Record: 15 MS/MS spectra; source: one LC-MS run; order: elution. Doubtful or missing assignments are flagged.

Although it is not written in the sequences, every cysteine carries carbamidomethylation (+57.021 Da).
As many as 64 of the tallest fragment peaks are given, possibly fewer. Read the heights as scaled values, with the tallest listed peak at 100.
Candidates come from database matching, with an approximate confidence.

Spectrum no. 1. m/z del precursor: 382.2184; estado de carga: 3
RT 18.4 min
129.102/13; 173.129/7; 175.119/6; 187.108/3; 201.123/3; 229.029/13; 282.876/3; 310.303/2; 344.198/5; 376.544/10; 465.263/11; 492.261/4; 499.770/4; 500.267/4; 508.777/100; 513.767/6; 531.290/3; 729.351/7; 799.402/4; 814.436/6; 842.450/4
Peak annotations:
| m/z | ion |
|---|---|
| 508.777 | y8++ |
| 465.263 | y7++ |
| 376.544 | prec-NH3+++ |
| 173.129 | int SL-CO |
| 175.119 | y1 |
| 344.198 | y5++ |
| 500.267 | y8-NH3++ |
| 499.770 | y8-H2O++ |
| 799.402 | y6-NH3 |
| 531.290 | y4 |
| 201.123 | int SL |
Possible sequences:
1. KSLERENIR	99%
Calculated monoisotopic mass: 1143.6360 Da; Bonds covered: 5 of 8

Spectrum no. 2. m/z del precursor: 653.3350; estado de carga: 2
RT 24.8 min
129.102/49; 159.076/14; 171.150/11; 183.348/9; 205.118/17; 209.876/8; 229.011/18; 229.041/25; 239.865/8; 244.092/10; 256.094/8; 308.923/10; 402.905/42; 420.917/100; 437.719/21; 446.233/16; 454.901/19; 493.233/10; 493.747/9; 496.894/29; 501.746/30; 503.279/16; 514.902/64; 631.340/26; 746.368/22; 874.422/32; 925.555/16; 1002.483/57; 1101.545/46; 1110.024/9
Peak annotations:
| m/z | ion |
|---|---|
| 1002.483 | b9 |
| 1101.545 | b10 |
| 874.422 | b8 |
| 501.746 | b9++ |
| 631.340 | b6 |
| 746.368 | b7 |
| 437.719 | b8++ |
| 205.118 | y2 |
| 503.279 | b5 |
| 493.233 | b9-NH3++ |
Possible sequences:
1. KSSTVQDQQVVS	99%
Calculated monoisotopic mass: 1304.6572 Da; Bonds covered: 6 of 11

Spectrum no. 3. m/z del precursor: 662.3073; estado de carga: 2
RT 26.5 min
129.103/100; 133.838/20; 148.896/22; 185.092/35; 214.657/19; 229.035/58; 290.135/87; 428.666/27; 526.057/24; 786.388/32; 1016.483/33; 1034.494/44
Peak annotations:
| m/z | ion |
|---|---|
| 290.135 | y3 |
| 1034.494 | b9 |
| 1016.483 | b9-H2O |
| 786.388 | b7 |
Possible sequences:
1. KLEATQDM[Oxidation]TPSS	60%

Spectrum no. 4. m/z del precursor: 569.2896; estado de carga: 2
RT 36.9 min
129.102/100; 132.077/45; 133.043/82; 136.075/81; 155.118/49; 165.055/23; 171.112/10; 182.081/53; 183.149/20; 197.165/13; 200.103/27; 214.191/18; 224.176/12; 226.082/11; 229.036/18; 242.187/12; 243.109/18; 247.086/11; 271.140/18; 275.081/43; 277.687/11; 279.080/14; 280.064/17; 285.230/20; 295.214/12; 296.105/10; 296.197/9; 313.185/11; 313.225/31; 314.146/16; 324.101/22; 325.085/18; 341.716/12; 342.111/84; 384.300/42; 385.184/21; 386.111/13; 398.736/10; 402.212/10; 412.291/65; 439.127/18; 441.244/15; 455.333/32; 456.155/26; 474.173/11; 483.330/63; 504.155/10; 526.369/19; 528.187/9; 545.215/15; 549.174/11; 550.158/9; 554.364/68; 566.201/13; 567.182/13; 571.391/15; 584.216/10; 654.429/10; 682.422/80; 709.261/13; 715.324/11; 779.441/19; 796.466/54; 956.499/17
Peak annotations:
| m/z | ion |
|---|---|
| 342.111 | y2 |
| 133.043 | immonium C(cam) |
| 136.075 | immonium Y |
| 682.422 | b7 |
| 554.364 | b6 |
| 412.291 | b4 |
| 483.330 | b5 |
| 796.466 | b8 |
| 182.081 | y1 |
| 275.081 | int NC |
| 384.300 | a4 |
| 455.333 | a5 |
| 313.225 | b3 |
| 200.103 | int AQ |
| 456.155 | y3 |
| 324.101 | y2-H2O |
| 385.184 | int AAQN |
| 285.230 | a3 |
| 526.369 | a6 |
| 779.441 | b8-NH3 |
| 214.191 | a2 |
| 271.140 | int AAQ |
| 439.127 | y3-NH3 |
| 243.109 | int QN |
| 956.499 | b9 |
| 314.146 | int AQN |
| 566.201 | y4-H2O |
| 709.261 | y6-NH3 |
| 567.182 | y4-NH3 |
| 295.214 | b3-H2O |
| 341.716 | b7++ |
| 242.187 | b2 |
| 224.176 | b2-H2O |
| 277.687 | b6++ |
| 313.185 | int AVAA |
| 247.086 | int NC-CO |
| 474.173 | int AQNC |
| 584.216 | y4 |
| 654.429 | a7 |
| 171.112 | int AV |
| 398.736 | b8++ |
| 296.197 | b3-NH3 |
Possible sequences:
1. KIAVAAQNCY	99%
Calculated monoisotopic mass: 1136.5648 Da; Bonds covered: 8 of 9

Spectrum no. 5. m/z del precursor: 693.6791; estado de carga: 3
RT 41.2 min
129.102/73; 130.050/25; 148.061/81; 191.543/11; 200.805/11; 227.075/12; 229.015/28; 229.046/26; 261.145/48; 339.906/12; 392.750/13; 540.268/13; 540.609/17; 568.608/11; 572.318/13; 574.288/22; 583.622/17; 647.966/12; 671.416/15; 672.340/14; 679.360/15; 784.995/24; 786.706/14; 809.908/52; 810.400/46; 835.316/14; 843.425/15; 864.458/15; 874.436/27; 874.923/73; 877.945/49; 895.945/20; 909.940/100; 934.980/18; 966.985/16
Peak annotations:
| m/z | ion |
|---|---|
| 909.940 | b16++ |
| 148.061 | y1 |
| 809.908 | b14++ |
| 261.145 | y2 |
| 874.436 | b15++ |
| 130.050 | y1-H2O |
| 671.416 | b6 |
| 679.360 | b12++ |
| 392.750 | b7++ |
Possible sequences:
1. KAKTLEIEACRGM[Oxidation]NEALE	90%
Calculated monoisotopic mass: 2078.0136 Da; Bonds covered: 7 of 17

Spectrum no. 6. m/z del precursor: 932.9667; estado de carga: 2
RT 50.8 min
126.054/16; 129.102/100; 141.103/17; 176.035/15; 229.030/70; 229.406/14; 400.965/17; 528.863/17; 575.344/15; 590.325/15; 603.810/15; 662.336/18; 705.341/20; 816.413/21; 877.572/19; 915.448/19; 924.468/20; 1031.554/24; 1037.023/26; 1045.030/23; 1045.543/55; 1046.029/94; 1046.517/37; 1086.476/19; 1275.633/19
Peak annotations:
| m/z | ion |
|---|---|
| 1031.554 | b8 |
| 816.413 | b13++ |
| 705.341 | y6 |
| 924.468 | prec-NH3++ |
| 1275.633 | b10 |
| 590.325 | y5 |
Possible sequences:
1. KQLEYQQLEDDKLSQ	90%
Calculated monoisotopic mass: 1863.9214 Da; Bonds covered: 4 of 14

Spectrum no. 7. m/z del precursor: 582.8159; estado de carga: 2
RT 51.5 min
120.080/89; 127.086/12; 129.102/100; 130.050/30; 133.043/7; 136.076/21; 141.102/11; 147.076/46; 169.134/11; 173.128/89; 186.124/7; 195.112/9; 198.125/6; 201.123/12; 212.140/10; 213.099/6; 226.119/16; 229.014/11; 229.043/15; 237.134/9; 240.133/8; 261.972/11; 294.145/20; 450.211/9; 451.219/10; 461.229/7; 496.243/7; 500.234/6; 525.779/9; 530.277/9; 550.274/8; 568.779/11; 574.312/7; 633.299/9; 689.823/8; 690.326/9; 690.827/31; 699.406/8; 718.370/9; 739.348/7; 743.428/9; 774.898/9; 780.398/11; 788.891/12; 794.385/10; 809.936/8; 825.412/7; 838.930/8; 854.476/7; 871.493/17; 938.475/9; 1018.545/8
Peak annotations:
| m/z | ion |
|---|---|
| 120.080 | immonium F |
| 147.076 | y1 |
| 130.050 | y1-NH3 |
| 294.145 | y2 |
| 871.493 | b8 |
| 743.428 | b7 |
| 1018.545 | b9 |
| 574.312 | prec-NH3++ |
Possible sequences:
1. KLLEASTQFQ	90%
Calculated monoisotopic mass: 1163.6186 Da; Bonds covered: 3 of 9

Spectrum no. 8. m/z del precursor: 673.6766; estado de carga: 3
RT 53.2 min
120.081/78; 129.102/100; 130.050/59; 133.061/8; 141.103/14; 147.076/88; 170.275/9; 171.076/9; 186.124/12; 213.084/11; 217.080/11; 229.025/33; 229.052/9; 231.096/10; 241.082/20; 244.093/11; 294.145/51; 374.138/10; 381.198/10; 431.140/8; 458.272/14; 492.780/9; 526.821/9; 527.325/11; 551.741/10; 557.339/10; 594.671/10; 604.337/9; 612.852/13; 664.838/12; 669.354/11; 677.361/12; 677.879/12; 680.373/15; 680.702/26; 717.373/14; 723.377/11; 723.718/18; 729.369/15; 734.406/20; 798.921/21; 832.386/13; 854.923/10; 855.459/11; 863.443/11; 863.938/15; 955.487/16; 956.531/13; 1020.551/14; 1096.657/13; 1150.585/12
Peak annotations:
| m/z | ion |
|---|---|
| 147.076 | y1 |
| 120.081 | immonium F |
| 130.050 | y1-NH3 |
| 294.145 | y2 |
| 798.921 | b13++ |
| 734.406 | b12++ |
| 863.938 | b14++ M+1 |
| 612.852 | b10++ |
| 1096.657 | b9 |
| 527.325 | b4 |
| 863.443 | b14++ |
| 854.923 | b14-NH3++ |
| 604.337 | b10-NH3++ |
Possible sequences:
1. KLERLQSQLQENEEFQ	90%
Calculated monoisotopic mass: 2018.0069 Da; Bonds covered: 7 of 15

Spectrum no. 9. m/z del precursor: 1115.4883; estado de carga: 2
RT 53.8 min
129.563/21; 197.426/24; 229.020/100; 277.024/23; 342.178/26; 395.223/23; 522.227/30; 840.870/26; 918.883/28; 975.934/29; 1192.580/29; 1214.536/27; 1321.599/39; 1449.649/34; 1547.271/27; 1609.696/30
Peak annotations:
| m/z | ion |
|---|---|
| 1321.599 | b11 |
| 1449.649 | b12 |
| 1609.696 | b13 |
| 522.227 | y4 |
| 975.934 | b16++ |
| 342.178 | int VQN |
Possible sequences:
1. KADETKDEQFEQCVQNFN	90%
Calculated monoisotopic mass: 2228.9644 Da; Bonds covered: 5 of 17

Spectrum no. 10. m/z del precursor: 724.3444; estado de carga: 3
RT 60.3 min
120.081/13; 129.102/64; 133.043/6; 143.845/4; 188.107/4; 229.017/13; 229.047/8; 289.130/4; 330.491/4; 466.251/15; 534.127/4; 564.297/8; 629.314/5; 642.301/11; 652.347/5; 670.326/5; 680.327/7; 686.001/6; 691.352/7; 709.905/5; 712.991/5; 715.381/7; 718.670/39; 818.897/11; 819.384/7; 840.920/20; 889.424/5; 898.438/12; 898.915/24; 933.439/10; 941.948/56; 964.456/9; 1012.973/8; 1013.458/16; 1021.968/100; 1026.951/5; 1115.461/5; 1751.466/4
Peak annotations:
| m/z | ion |
|---|---|
| 1021.968 | y16++ |
| 941.948 | y15++ |
| 718.670 | prec-NH3+++ |
| 840.920 | y13++ |
| 1013.458 | y16-NH3++ |
| 120.081 | immonium F |
| 898.438 | y14++ |
| 933.439 | y15-NH3++ |
| 1012.973 | y16-H2O++ |
| 133.043 | immonium C(cam) |
| 652.347 | y10++ |
| 889.424 | y14-H2O++ |
| 289.130 | b2 |
Possible sequences:
1. KCSDFTEEICRRVKDLD	90%
Calculated monoisotopic mass: 2170.0147 Da; Bonds covered: 5 of 16

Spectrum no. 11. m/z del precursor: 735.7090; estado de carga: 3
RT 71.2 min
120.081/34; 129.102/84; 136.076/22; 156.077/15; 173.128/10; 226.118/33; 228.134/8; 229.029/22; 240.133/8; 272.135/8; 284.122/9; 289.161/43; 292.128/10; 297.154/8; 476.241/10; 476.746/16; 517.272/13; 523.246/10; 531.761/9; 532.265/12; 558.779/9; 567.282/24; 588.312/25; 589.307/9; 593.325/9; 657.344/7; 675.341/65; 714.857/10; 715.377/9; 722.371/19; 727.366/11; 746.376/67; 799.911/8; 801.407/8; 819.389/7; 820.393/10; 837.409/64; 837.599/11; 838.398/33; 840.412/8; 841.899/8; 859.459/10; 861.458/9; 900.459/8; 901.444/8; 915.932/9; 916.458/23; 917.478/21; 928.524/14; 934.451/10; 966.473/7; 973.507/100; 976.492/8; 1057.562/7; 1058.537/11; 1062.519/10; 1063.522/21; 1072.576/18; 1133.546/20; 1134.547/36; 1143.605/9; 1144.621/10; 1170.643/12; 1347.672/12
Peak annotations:
| m/z | ion |
|---|---|
| 973.507 | y10 |
| 746.376 | y7 |
| 675.341 | y6 |
| 837.409 | b7 |
| 289.161 | y2 |
| 226.118 | int PQ |
| 588.312 | y5 |
| 567.282 | b10++ |
| 136.076 | immonium Y |
| 1133.546 | b10 |
| 722.371 | b6 |
| 1072.576 | y11 |
| 517.272 | y4 |
| 934.451 | b8 |
| 523.246 | b9-NH3++ |
| 1062.519 | b9 |
| 859.459 | y8 |
| 531.761 | b9++ |
| 593.325 | b5 |
| 1143.605 | y12 |
| 297.154 | int PQA |
| 272.135 | y2-NH3 |
| 228.134 | int AVG |
| 819.389 | b7-H2O |
| 657.344 | y6-H2O |
Possible sequences:
1. KTVTYEDPQAVGGLASALDNR	99%
Calculated monoisotopic mass: 2204.1073 Da; Bonds covered: 13 of 20

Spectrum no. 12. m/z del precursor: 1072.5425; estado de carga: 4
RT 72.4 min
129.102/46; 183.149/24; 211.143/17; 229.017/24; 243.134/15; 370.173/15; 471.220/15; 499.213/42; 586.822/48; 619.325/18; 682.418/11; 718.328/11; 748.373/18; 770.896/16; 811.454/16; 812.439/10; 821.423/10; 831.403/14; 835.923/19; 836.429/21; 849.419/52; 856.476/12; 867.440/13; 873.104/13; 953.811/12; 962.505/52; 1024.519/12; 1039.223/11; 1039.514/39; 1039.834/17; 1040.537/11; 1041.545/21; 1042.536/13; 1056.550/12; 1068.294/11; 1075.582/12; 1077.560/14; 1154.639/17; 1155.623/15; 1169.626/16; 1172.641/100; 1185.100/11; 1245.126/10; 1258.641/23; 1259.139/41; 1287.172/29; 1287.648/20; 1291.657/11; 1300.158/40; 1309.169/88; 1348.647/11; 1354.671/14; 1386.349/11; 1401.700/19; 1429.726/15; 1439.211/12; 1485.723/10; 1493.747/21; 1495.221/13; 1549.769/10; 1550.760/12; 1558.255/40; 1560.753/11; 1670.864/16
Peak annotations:
| m/z | ion |
|---|---|
| 1172.641 | y10 |
| 1309.169 | b22++ |
| 849.419 | y7 |
| 962.505 | y8 |
| 586.822 | y10++ |
| 499.213 | int PSGQE |
| 1259.139 | b21++ M+1 |
| 1558.255 | b27++ |
| 1300.158 | b22-H2O++ |
| 1039.514 | b9-NH3 |
| 1258.641 | b21++ |
| 1493.747 | b26++ |
| 836.429 | y15++ M+1 |
| 835.923 | y15++ |
| 619.325 | y5 |
| 748.373 | y6 |
| 211.143 | b2-NH3 |
| 1154.639 | y10-H2O |
| 1670.864 | y15 |
| 770.896 | b13++ |
| 1169.626 | b10 |
| 1429.726 | y12 |
| 370.173 | int PSGQ |
| 243.134 | y2-H2O |
| 1155.623 | y10-NH3 |
| 831.403 | y7-H2O |
| 873.104 | b22+++ |
| 856.476 | b7 |
| 1550.760 | y27-H2O++ |
| 1075.582 | y9 |
| 1056.550 | b9 |
| 1185.100 | b20++ |
| 1068.294 | prec-NH3++++ |
| 821.423 | b14++ |
| 1549.769 | b27-NH3++ |
Possible sequences:
1. KVLEEEKEAINQETVQQRDTFTPSGQEPILTEKETEL	90%
Calculated monoisotopic mass: 4286.1442 Da; Bonds covered: 16 of 36

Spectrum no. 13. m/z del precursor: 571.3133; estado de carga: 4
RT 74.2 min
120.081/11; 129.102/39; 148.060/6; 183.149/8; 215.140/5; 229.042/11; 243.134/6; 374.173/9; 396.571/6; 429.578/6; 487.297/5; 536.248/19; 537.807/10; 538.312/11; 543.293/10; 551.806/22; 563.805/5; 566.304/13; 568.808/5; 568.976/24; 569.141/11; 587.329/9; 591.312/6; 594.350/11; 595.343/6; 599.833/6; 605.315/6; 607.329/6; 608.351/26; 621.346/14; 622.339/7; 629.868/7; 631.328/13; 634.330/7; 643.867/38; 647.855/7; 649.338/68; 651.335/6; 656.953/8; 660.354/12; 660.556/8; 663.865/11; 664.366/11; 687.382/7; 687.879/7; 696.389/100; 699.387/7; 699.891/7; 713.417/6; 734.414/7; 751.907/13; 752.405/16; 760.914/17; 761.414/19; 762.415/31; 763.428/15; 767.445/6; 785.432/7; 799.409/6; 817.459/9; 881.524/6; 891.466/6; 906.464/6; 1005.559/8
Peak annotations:
| m/z | ion |
|---|---|
| 696.389 | y12++ |
| 649.338 | b5 |
| 762.415 | b6 |
| 761.414 | prec+++ |
| 536.248 | b4 |
| 760.914 | y13++ |
| 752.405 | y13-NH3++ |
| 751.907 | y13-H2O++ |
| 631.328 | b5-H2O |
| 120.081 | immonium F |
| 374.173 | int MEL |
| 817.459 | y14++ |
| 687.879 | y12-NH3++ |
| 687.382 | y12-H2O++ |
| 647.855 | y11++ |
| 891.466 | b7 |
| 591.312 | y10++ |
Possible sequences:
1. KFMELLEPLNERKHNLLAS	90%
Calculated monoisotopic mass: 2281.2253 Da; Bonds covered: 6 of 18

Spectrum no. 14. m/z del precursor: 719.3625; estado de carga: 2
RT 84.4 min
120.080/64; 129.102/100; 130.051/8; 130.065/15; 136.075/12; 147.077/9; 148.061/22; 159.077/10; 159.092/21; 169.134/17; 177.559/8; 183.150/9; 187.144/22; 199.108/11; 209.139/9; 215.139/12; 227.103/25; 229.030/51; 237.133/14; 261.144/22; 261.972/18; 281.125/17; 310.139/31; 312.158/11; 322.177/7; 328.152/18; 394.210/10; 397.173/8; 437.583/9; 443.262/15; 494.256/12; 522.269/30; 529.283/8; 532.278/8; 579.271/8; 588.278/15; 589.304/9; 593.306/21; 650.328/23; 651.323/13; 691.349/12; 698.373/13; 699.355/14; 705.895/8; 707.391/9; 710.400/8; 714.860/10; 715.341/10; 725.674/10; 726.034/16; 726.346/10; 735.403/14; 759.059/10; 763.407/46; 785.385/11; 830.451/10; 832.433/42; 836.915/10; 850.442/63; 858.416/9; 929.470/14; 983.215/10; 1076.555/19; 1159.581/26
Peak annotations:
| m/z | ion |
|---|---|
| 850.442 | b8 |
| 763.407 | b7 |
| 832.433 | b8-H2O |
| 310.139 | int PET-H2O |
| 522.269 | b4 |
| 1159.581 | b11-H2O |
| 650.328 | b6 |
| 148.061 | y1 |
| 261.144 | y2 |
| 593.306 | b5 |
| 1076.555 | b10 |
| 328.152 | int PET |
| 281.125 | b2 |
| 394.210 | b3 |
| 589.304 | b11++ |
| 130.051 | y1-H2O |
Possible sequences:
1. [Acetyl]-THLQAGLSPETLE	90%
2. [Acetyl]-THLQAGLSPETIE	5%
Calculated monoisotopic mass: 1436.7147 Da; Bonds covered: 10 of 12

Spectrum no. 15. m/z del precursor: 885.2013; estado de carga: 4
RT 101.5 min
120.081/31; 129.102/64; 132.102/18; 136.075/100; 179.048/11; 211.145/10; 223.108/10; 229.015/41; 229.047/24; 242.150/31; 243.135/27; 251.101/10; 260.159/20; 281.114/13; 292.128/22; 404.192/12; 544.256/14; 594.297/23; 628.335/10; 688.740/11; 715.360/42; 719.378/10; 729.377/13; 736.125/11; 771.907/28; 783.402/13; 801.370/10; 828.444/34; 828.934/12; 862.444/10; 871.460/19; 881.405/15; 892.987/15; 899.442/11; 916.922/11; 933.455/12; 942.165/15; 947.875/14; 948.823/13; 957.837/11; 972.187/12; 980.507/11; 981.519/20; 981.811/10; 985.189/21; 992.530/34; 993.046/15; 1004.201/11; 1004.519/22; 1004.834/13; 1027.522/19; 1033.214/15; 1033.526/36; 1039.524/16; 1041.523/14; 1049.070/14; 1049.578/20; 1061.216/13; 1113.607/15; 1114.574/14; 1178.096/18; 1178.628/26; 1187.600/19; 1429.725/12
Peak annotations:
| m/z | ion |
|---|---|
| 136.075 | immonium Y |
| 715.360 | b12++ |
| 992.530 | b17++ |
| 828.444 | b14++ |
| 242.150 | y2-H2O |
| 771.907 | b13++ |
| 243.135 | y2-NH3 |
| 594.297 | b10++ |
| 260.159 | y2 |
| 1049.578 | b18++ M+1 |
| 1187.600 | b10 |
| 1178.096 | b20++ |
| 132.102 | y1 |
| 1113.607 | b19++ |
| 1049.070 | b18++ |
| 933.455 | y18-NH3++ |
| 1429.725 | b12 |
| 628.335 | b5 |
Possible sequences:
1. KERVDELTTDLEILKAEIEEKGSDGAASSYQL	90%
Calculated monoisotopic mass: 3536.7734 Da; Bonds covered: 11 of 31

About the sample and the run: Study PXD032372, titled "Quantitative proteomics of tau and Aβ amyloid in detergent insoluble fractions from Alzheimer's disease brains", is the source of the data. Sample from Homo sapiens. The sample: material: frontal cortex; clinical group: Alzheimer's disease. The digest was prepared with Lys-N. For these measurements the instrument was Orbitrap Eclipse and fragmentation was done by HCD.